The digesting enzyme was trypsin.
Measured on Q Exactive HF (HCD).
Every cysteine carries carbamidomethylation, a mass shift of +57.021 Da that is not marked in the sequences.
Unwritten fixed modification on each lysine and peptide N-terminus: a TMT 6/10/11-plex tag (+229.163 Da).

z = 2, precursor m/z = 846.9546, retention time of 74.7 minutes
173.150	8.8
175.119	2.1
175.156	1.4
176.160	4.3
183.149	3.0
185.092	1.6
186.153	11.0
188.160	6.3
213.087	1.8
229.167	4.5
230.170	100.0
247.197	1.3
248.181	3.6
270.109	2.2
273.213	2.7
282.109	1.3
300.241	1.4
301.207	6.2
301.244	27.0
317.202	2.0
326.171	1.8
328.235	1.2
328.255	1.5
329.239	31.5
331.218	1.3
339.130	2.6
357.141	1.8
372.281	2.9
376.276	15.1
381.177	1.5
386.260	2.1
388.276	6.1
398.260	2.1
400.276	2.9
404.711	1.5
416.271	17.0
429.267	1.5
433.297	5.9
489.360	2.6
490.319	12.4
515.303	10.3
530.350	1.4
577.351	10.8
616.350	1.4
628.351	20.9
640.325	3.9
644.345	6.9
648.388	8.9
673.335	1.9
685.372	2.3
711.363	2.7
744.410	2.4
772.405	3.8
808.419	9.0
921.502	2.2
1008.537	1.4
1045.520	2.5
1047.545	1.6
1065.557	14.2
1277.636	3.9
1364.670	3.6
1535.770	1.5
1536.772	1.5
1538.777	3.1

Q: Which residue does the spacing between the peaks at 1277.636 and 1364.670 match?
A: Between the peaks lies a gap of 87.034, matching serine (S), for which the residue mass is 87.032.

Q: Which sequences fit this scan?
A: VSPDGSLCASGGK (confident, 99%)

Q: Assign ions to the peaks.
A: 376.276 (y1); 433.297 (y2); 490.319 (y3); 577.351 (y4); 648.388 (y5); 808.419 (y6); 404.711 (y6^2); 921.502 (y7); 1008.537 (y8); 1065.557 (y9); 1277.636 (y11); 1364.670 (y12); 329.239 (b1); 416.271 (b2); 628.351 (b4); 685.372 (b5); 772.405 (b6); 1045.520 (b8); 1047.545 (y9-18); 398.260 (b2-18); 301.244 (a1); 388.276 (a2); 744.410 (a6); 185.092 (internal SP); 213.087 (internal PD); 270.109 (internal PDG); 357.141 (internal SPDG); 230.170 (whole tag)

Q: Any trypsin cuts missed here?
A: Missed sites: 0.

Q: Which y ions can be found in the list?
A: y1, y2, y3, y4, y5, y6, y7, y8, y9, y11 and y12.